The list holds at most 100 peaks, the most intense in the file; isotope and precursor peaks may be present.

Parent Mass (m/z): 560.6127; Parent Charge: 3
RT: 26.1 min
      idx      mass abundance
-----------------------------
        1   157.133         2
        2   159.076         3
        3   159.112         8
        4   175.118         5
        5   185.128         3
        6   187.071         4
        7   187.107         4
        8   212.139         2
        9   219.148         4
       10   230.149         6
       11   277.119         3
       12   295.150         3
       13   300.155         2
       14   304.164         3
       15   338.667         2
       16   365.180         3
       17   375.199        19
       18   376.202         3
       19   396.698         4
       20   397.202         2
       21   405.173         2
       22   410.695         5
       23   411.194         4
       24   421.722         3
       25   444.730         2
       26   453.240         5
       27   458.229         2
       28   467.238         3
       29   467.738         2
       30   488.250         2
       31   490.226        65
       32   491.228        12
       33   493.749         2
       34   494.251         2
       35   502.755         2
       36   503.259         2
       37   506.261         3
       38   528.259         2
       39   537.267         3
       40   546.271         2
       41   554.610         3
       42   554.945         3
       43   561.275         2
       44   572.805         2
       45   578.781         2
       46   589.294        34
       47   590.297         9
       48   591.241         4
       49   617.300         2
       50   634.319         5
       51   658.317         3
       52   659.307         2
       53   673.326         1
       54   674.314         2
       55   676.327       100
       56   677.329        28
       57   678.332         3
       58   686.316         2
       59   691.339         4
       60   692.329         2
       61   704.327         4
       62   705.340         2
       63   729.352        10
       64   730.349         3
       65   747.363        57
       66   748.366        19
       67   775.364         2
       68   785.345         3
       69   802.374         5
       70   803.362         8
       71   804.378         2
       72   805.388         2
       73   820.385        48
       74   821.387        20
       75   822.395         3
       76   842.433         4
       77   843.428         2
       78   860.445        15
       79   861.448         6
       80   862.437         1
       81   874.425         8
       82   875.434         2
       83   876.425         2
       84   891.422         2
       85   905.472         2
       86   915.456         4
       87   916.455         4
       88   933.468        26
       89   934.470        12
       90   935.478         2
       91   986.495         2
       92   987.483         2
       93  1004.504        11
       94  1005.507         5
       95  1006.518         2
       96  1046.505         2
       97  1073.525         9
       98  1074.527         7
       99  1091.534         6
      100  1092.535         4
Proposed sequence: TKFEQGELASVDAER [0.99]
Modified residues: none
Molecular formula: C71H114N20O27
Calculated mass: 1678.8162 Da
Cleavages seen: 12 of 14
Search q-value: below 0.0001
Measured neutral mass: 1678.816 Da
Residues whose order the peaks leave open: T1-K2, F3-E4
Assigned peaks: {"157.133": "int(LA-28)", "159.076": "int(AS)", "159.112": "int(SV-28)", "175.118": "y1", "185.128": "int(LA)", "187.071": "int(GE)", "187.107": "int(SV)", "212.139": "b2-18", "230.149": "b2", "277.119": "int(FE)", "295.150": "y5^2", "300.155": "int(GEL)", "304.164": "y2", "338.667": "y6^2", "365.180": "y7-18^2", "375.199": "y3", "376.202": "y3 isotope", "410.695": "b7^2", "411.194": "b7^2 isotope", "421.722": "y8-18^2", "458.229": "b8-18^2", "467.238": "b8^2", "467.738": "b8^2 isotope", "488.250": "b4-18", "490.226": "y4", "491.228": "y4 isotope", "493.749": "b9-18^2", "494.251": "b9-18^2 isotope", "502.755": "b9^2", "503.259": "b9^2 isotope", "506.261": "b4", "537.267": "b10-18^2", "546.271": "b10^2", "554.610": "prec-18^3", "554.945": "prec-18^3 isotope", "578.781": "y11-18^2", "589.294": "y5", "590.297": "y5 isotope", "617.300": "b5-17", "634.319": "b5", "658.317": "y6-18", "659.307": "y6-17", "673.326": "b6-18", "674.314": "b6-17", "676.327": "y6", "677.329": "y6 isotope", "678.332": "y6 2nd isotope", "691.339": "b6", "729.352": "y7-18", "730.349": "y7-18 isotope", "747.363": "y7", "748.366": "y7 isotope", "802.374": "b7-18", "803.362": "b7-17", "820.385": "b7", "821.387": "b7 isotope", "822.395": "b7 2nd isotope", "842.433": "y8-18", "860.445": "y8", "861.448": "y8 isotope", "905.472": "a8", "915.456": "b8-18", "916.455": "b8-18 isotope", "933.468": "b8", "934.470": "b8 isotope", "935.478": "b8 2nd isotope", "986.495": "b9-18", "987.483": "b9-17", "1004.504": "b9", "1005.507": "b9 isotope", "1006.518": "b9 2nd isotope", "1046.505": "y10", "1073.525": "b10-18", "1074.527": "b10-18 isotope", "1091.534": "b10", "1092.535": "b10 isotope"}

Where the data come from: Sample species: Ferrimicrobium acidiphilum DSM 19497. Conditions of this sample: strain: DSM 19497; material: cells. Protein digestion was performed with trypsin. Measured on Orbitrap Fusion (HCD).